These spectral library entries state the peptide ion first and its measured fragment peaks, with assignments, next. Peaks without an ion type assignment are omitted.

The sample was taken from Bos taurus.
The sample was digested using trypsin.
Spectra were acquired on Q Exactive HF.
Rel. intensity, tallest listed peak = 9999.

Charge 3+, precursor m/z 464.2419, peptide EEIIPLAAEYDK
696.318  9999 (y6); 147.113  8127 (y1); 625.282  7592 (y5); 129.102  6286 (y1-H2O); 485.260  6152 (b4); 372.178  6045 (b3); 425.202  5315 (y3); 130.086  4352 (y1-NH3); 262.140  4069 (y2); 102.055  3895 (a1);
136.076  3130 (immonium Y); 143.081  2430 (int AA); 467.255  2347 (b4-H2O); 259.093  1942 (b2)
ID confidence: 0.99